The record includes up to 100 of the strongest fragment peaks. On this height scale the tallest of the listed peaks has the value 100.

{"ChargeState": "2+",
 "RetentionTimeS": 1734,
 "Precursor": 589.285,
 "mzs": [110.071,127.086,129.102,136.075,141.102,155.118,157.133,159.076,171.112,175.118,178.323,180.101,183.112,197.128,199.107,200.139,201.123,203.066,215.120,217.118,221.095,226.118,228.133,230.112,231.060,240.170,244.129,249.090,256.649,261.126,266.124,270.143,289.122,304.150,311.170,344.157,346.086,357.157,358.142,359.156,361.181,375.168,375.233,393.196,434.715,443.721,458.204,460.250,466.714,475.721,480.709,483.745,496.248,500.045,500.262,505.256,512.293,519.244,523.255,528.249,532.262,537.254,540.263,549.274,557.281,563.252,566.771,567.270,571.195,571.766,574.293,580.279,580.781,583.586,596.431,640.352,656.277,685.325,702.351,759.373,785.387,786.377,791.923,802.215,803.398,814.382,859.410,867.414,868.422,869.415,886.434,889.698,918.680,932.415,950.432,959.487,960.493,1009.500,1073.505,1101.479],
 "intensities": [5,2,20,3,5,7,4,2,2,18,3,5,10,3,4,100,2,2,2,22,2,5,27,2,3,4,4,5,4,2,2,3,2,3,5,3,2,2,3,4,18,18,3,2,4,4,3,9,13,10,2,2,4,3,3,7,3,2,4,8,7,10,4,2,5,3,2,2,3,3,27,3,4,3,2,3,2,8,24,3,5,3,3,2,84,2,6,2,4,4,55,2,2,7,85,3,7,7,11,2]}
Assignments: {"y1": 175.12, "a2": 200.14, "int(M[+15.9949]T-CO)": 221.10, "b2": 228.13, "int(TQ)": 230.11, "int(M[+15.9949]T)": 249.09, "int(IM[+15.9949])": 261.13, "b3-CH4SO": 311.17, "y2-NH3": 344.16, "b3-H2O": 357.16, "b3-NH3": 358.14, "y2": 361.18, "b3": 375.17, "y6-H2O++": 393.20, "y7-CH4SO++": 443.72, "b4-H2O": 458.20, "y3": 460.25, "y7-H2O++": 466.71, "y7++": 475.72, "y8-CH4SO++": 500.26, "y8-H2O++": 523.26, "y8++": 532.26, "p-CH4SO++": 557.28, "y4": 574.29, "p-H2O++": 580.28, "p-H2O++ isotope": 580.78, "y5-NH3": 685.33, "y5": 702.35, "y6-H2O": 785.39, "y6-NH3": 786.38, "y6": 803.40, "y7-CH4SO": 886.43, "y7-H2O": 932.42, "y7": 950.43}
ID: NIM[+15.9949]TQNVE[+57.0215]R
Probability correct: 0.90
Also possible: none in contention
PTMs: oxidation on M3 and carbamidomethylation on E8; Monoisotopic mass: 1176.5557 Da; Matched intensity: 67%; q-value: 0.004; Observed mass: 1176.555 Da; Residues whose order the peaks leave open: none

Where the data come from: Source species: Homo sapiens. Protease for the digest: trypsin. MS instrument: LTQ Orbitrap | fragmentation: HCD.